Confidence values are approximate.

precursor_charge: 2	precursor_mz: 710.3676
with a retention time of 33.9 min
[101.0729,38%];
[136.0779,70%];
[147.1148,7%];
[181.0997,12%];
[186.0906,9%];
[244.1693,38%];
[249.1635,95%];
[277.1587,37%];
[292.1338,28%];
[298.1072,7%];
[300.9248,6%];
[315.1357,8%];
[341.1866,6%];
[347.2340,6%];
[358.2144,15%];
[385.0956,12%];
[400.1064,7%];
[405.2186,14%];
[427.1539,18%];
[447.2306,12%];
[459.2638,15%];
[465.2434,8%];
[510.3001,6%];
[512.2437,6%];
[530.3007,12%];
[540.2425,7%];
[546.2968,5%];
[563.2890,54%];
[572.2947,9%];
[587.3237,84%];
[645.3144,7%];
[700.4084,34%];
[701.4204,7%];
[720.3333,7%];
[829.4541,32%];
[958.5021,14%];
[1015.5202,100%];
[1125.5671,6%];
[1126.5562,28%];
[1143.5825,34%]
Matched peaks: {"147.11": "y1", "244.17": "y2", "358.21": "y3", "459.26": "y4", "530.30": "y5", "587.32": "y6", "700.41": "y7", "829.45": "y8", "958.50": "y9", "1015.52": "y10", "1143.58": "y11", "572.29": "y11++", "277.16": "b2", "405.22": "b3", "720.33": "b6", "341.19": "y3-NH3", "1125.57": "y11-H2O", "1126.56": "y11-NH3", "563.29": "y11-H2O++", "645.31": "y12-NH3++", "249.16": "a2", "186.09": "internal QG", "292.13": "internal YQ", "315.14": "internal QGE", "101.07": "immonium Q", "136.08": "immonium Y"}
Assignment: IYQGEEIGATNPK (confidence 99%)
Mods: none; Formula: C62H98N16O22; Calculated mass: 1418.7042 Da; Intensity explained: 87%; Species: Brochothrix thermosphacta; Measured neutral mass: 1418.721 Da; Specificity: one end was not made by the enzyme

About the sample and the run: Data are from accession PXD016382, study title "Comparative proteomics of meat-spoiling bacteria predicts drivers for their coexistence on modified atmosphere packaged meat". Recorded for this sample: material: bacterial cells; medium: meat simulation medium; time: exponential growth phase. The enzyme used for digestion was trypsin. Data were collected with HCD fragmentation on Q Exactive HF-X.